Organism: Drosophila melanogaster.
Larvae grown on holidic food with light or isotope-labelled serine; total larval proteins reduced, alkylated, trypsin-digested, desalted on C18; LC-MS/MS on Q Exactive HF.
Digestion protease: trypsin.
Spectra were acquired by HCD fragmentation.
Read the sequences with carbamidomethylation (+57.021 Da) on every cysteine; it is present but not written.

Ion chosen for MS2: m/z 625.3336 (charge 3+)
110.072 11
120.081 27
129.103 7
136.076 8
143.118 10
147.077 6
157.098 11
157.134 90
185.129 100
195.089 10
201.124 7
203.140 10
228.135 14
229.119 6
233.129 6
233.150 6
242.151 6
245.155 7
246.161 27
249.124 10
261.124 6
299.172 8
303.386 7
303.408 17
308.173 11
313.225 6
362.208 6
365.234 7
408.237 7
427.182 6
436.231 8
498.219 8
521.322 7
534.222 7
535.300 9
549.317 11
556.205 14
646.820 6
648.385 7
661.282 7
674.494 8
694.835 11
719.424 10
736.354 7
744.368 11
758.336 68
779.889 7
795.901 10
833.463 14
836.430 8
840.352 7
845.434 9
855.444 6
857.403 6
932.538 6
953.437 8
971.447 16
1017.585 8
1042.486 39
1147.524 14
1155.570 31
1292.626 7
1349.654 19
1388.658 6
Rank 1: LAVGAIGHLANVPYASDLA and a sodium ion in place of a proton (+21.982 Da), position not fixed by the fragments (0.90)
Protein match: AT02348p (UQCR-C2, Q9VV75)
Residues: 422-440
Protein's organism: Drosophila melanogaster
Precursor neutral mass: 1872.979 Da
Fragment annotation: imm. H (110.072) | int VG-CO (129.103) | imm. Y (136.076) | int VG (157.098) | a2 (157.134) | b2 (185.129) | int GH (195.089) | y2 (203.140) | int AVG (228.135) | int PY-CO (233.129) | int GAI (242.151) | int PY (261.124) | int LAN (299.172) | int IGH (308.173) | y4 (427.182) | int HLAN (436.231) | y5 (498.219) | int PYASD[Cation:Na] (556.205) | y12++ (646.820) | y6 (661.282) | b8 (719.424) | y7 (758.336) | y16++ (795.901) | b17++ (836.430) | y17++ (845.434) | y8 (857.403) | y9-H2O (953.437) | y9 (971.447) | b11 (1017.585) | y10 (1042.486) | y11 (1155.570) | y12 (1292.626) | y13 (1349.654)